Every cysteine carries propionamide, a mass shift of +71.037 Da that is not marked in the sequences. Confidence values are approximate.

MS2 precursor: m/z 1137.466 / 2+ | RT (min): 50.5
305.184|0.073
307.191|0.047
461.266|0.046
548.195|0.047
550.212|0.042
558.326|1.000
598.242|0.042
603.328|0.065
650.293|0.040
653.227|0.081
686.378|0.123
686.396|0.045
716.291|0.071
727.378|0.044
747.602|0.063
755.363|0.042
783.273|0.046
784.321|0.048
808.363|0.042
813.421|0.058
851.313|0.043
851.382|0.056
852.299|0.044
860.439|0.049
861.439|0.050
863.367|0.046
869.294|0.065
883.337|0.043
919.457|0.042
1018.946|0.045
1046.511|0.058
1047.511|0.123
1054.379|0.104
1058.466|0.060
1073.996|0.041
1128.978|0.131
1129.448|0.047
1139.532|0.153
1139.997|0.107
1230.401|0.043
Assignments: {"305.184": "y3", "461.266": "y5", "558.326": "y6", "686.378": "y7", "860.439": "y8", "1046.511": "y9", "653.227": "b5", "869.294": "b7", "1054.379": "b9", "861.439": "y8 iso1"}
Leading candidate: SFDCEESGQCWCQPGVTGK
Probability: 0.99
Lower-ranked matches: none
Formula: C94H140N26O34S3 | Calculated monoisotopic mass: 2272.9187 Da | Matched intensity: 48% | Bond coverage: 9 of 18 | Protein match: Laminin subunit alpha-2 (LAMA2, P24043) | Protein's organism: Homo sapiens | Order not fixed by the main ion series: S1-E5, E6-S7, G8-Q9, G15-V16, T17-K19

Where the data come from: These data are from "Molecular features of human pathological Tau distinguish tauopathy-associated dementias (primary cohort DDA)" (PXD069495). Organism: Homo sapiens. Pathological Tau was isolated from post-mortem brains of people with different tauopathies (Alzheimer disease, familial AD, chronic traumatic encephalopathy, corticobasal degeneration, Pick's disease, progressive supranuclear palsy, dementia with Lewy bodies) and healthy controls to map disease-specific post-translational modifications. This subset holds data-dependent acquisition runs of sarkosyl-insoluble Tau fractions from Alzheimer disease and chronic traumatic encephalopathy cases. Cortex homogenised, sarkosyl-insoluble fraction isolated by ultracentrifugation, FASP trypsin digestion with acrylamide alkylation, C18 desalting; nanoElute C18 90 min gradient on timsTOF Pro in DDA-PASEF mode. The sample: material: cerebral cortex; clinical group: Alzheimer disease; extract: sarkosyl-insoluble fraction. Digestion: trypsin. Run on timsTOF Pro.